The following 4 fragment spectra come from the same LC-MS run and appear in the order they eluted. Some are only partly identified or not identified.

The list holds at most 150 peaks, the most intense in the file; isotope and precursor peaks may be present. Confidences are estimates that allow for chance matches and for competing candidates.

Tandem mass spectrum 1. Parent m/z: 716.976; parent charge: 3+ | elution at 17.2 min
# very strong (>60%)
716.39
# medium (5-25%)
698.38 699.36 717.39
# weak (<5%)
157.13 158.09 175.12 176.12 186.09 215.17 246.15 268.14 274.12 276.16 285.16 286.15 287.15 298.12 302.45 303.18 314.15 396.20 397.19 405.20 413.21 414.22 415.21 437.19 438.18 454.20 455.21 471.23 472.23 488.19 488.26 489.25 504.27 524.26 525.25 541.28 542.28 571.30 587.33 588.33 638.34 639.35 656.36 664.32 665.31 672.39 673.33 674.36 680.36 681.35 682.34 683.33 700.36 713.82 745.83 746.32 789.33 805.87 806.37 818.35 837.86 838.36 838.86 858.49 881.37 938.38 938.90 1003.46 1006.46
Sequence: LC[Carbamidomethyl]NSPSPQM[Oxidation]N[Deamidated]GKPC[Carbamidomethyl]EGEAR
Certainty: 70%
Could also be: LC[Carbamidomethyl]NSPSPQ[Deamidated]M[Oxidation]NGKPC[Carbamidomethyl]EGEAR (confidence 15%)
Localization is not certain.
Species: Homo sapiens
Annotation for the leading candidate:
175.12 y1
246.15 y2
818.35 y7
1003.46 y9
745.83 y13 2+
837.86 y15 2+
881.37 y16 2+
274.12 b2
158.09 y1-NH3
713.82 y13-CH4SO 2+
805.87 y15-CH4SO 2+
176.12 y1 13C
746.32 y13 2+ 13C
806.37 y15-CH4SO 2+ 13C
838.36 y15 2+ 13C
838.86 y15 2+ 13C2

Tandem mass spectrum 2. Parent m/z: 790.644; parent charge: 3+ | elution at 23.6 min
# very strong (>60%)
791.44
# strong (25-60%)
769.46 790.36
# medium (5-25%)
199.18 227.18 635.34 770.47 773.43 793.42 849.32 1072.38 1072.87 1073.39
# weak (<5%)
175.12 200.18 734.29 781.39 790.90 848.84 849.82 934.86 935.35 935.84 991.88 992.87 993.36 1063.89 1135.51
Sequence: LLC[Carbamidomethyl]NGDN[Deamidated]DC[Carbamidomethyl]GDQSDEANC[Carbamidomethyl]RR
Certainty: 55%
Could also be: LLC[Carbamidomethyl]N[Deamidated]GDNDC[Carbamidomethyl]GDQSDEANC[Carbamidomethyl]RR (confidence 20%); LLC[Carbamidomethyl]NGDNDC[Carbamidomethyl]GDQ[Deamidated]SDEANC[Carbamidomethyl]RR (confidence 5%)
Localization is not certain.
Annotation for the leading candidate:
175.12 y1
1135.51 y9
734.29 y12 2+
849.32 y14 2+
935.35 y16 2+
1072.38 y18 2+
227.18 b2
1063.89 y18-NH3 2+
199.18 a2
200.18 a2 13C
849.82 y14 2+ 13C
935.84 y16 2+ 13C
1072.87 y18 2+ 13C

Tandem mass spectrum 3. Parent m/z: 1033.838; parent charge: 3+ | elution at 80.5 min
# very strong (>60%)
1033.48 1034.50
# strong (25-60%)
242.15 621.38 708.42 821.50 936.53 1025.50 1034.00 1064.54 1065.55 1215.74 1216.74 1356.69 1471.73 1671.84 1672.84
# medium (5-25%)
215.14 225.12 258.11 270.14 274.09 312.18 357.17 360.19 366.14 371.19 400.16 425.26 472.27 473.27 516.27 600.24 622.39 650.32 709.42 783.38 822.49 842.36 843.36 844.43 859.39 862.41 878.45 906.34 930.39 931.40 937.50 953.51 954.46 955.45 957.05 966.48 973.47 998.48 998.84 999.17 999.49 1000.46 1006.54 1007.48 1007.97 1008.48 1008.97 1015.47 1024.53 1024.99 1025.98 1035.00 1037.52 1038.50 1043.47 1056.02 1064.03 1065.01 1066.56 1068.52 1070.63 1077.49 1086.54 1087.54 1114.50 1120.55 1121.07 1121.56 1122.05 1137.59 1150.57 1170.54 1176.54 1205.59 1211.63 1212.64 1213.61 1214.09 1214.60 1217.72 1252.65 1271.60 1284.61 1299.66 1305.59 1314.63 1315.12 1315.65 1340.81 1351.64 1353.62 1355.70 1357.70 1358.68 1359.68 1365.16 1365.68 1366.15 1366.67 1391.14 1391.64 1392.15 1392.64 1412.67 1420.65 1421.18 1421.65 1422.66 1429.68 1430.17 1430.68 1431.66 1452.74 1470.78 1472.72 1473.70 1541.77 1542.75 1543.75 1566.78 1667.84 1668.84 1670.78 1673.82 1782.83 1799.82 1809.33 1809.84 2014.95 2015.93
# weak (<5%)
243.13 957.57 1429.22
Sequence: LQETSNWLLSQQQ[Deamidated]ADGSFQ[Deamidated]DLSPVIHR
Certainty: 25%
Could also be: LQETSNWLLSQ[Deamidated]QQADGSFQ[Deamidated]DLSPVIHR (confidence 20%); LQETSNWLLSQQ[Deamidated]QADGSFQ[Deamidated]DLSPVIHR (confidence 20%); LQETSN[Deamidated]WLLSQQQADGSFQ[Deamidated]DLSPVIHR (confidence 15%)
Localization is not certain.
Annotation for the leading candidate:
312.18 y2
425.26 y3
621.38 y5
708.42 y6
821.50 y7
936.53 y8
1212.64 y10
1299.66 y11
1356.69 y12
1471.73 y13
1542.75 y14
2014.95 y18
1064.54 y19 2+
1121.07 y20 2+
1214.09 y21 2+
1314.63 y23 2+
1365.16 y24 2+
1429.68 y25 2+
242.15 b2
371.19 b3
859.39 b7
1056.02 y19-NH3 2+
1205.59 y21-NH3 2+
1420.65 y25-H2O 2+
1421.18 y25-NH3 2+
225.12 b2-NH3
842.36 b7-NH3
954.46 b8-H2O
955.45 b8-NH3
1068.52 b9-NH3
1782.83 b16-H2O
622.39 y5 13C
709.42 y6 13C
1315.12 y23 2+ 13C
1472.72 y13 13C
1543.75 y14 13C

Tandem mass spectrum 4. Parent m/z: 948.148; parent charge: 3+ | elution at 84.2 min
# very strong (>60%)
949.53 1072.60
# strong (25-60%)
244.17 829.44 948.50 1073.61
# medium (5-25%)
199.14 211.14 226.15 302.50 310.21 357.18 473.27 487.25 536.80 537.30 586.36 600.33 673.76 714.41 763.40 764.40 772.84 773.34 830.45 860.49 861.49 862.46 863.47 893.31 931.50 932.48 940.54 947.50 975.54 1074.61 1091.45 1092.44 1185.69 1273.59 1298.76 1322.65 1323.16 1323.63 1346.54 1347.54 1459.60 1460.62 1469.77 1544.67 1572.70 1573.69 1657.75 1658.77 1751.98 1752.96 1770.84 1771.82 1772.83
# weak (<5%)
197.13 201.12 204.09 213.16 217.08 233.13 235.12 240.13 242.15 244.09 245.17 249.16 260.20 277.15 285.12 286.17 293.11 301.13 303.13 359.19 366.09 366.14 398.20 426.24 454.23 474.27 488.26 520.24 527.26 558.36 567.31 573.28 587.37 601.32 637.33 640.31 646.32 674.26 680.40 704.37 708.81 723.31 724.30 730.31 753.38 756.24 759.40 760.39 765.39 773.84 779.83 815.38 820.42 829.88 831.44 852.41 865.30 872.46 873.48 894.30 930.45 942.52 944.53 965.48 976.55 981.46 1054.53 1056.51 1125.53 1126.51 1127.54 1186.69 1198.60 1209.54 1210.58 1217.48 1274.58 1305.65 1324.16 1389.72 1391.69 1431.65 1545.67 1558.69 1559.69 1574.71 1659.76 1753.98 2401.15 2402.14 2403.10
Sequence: VVSM[Dioxidation]DENFHPLNELIPLVYIQDPK
Certainty: 85%
Could also be: none close
Modifications: dioxidation on M4 | Chemical formula: C129H200N30O40S | Species: Homo sapiens
Annotation:
244.17 y2
359.19 y3
487.25 y4
600.33 y5
763.40 y6
862.46 y7
975.54 y8
1072.60 y9
536.80 y9 2+
1185.69 y10
1298.76 y11
714.41 y12 2+
1751.98 y15
1322.65 y22 2+
199.14 b2
286.17 b3
1091.45 b9
1544.67 b13
772.84 b13 2+
1657.75 b14
1770.84 b15
226.15 y2-H2O
211.14 internal PL
213.16 internal LV
235.12 internal HP
242.15 internal IQ
244.09 internal EN
249.16 internal YI-CO
277.15 internal YI
310.21 internal PLV
357.18 internal LNE
366.09 internal SM[Dioxidation]D
454.23 internal PLNE
473.27 internal PLVY
520.24 internal YIQD
567.31 internal PLNEL
586.36 internal PLVYI
680.40 internal PLNELI
245.17 y2 13C
488.26 y4 13C
537.30 y9 2+ 13C
764.40 y6 13C
773.34 b13 2+ 13C
773.84 b13 2+ 13C2
863.47 y7 13C
976.55 y8 13C
1073.61 y9 13C
1074.61 y9 13C2
1186.69 y10 13C
1323.16 y22 2+ 13C
1545.67 b13 13C

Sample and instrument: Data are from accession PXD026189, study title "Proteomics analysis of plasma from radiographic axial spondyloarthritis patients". Organism: Homo sapiens. Recorded for this sample: material: depleted plasma; treatment: adalimumab; clinical group: axial spondyloarthritis, non-responder. Cleaved with trypsin. Instrument of acquisition: Q Exactive HF.